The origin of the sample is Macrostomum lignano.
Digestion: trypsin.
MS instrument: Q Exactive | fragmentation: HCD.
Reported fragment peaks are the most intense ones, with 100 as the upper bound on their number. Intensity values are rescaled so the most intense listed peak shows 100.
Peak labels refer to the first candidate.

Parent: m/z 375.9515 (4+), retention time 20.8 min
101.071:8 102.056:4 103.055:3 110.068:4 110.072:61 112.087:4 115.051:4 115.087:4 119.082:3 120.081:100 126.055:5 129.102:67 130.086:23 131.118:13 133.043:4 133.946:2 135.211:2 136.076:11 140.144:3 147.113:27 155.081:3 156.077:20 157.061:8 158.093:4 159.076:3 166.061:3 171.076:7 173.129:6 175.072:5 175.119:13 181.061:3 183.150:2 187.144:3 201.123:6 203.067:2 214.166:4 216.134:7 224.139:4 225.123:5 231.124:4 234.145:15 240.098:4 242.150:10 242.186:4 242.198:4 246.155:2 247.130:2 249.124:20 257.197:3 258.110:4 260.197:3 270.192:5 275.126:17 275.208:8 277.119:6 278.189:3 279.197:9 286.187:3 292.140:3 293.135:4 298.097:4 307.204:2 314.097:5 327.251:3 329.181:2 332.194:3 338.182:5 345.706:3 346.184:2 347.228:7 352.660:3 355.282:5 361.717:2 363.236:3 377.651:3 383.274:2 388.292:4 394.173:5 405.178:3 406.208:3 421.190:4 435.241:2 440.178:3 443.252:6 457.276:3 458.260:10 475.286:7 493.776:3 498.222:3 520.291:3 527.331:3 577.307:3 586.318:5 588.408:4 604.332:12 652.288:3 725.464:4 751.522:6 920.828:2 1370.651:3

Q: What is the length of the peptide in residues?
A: 13 residues.

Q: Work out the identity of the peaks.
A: 129.102 y1-H2O, 110.072 immonium H, 147.113 y1, 130.086 y1-NH3, 242.150 b2, 101.071 immonium Q, 275.208 y2, 443.252 y7++, 338.182 int(HSL), 225.123 b2-NH3, 388.292 y3, 133.043 immonium C(cam), 588.408 y5, 725.464 y6, 224.139 b2-H2O, 493.776 y8++, 498.222 b5-NH3, 520.291 y9-H2O++, 257.197 y2-H2O, 363.236 y6++, 329.181 b3

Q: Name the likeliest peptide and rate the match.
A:
* LQSDATC[+57.0215]HSLLKK [99%]